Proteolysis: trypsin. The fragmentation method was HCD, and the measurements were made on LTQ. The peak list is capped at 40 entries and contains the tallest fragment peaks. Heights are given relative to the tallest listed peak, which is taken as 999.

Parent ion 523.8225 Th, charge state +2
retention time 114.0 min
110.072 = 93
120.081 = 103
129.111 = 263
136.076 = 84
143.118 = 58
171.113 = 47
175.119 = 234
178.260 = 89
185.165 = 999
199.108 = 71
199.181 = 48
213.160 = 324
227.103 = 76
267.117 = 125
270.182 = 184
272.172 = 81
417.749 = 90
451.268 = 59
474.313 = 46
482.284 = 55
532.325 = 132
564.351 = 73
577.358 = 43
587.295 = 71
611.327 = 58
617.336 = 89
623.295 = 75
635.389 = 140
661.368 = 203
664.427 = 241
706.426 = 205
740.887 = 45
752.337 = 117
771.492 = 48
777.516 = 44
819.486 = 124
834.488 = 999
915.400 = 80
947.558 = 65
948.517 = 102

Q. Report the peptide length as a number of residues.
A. Its length is 10 residues.

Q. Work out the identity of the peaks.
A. y1 +R 175.119; y3 +YL 451.268; y4 +I 564.351; y5 +A 635.389; y6 +A 706.426; y8 +GA 834.488; y8²⁺ 417.749; b2 +VL 213.160; b3 +G 270.182; a2 185.165; internal LG-CO 143.118; internal LG 171.113; imm(Y) 136.076

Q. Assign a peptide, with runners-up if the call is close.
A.
1. VLGAAAIYLR, almost certain

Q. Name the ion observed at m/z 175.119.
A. The ion observed at m/z 175.119 is y1. It represents the last residue (R), charge 1+.

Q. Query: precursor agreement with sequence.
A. The m/z should be 523.8215 in theory, so the error is +1.9 ppm.

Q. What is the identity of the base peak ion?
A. The ion a2 gives the peak at m/z 185.165; it corresponds to the first 2 residues (VL), charge 1+, minus CO.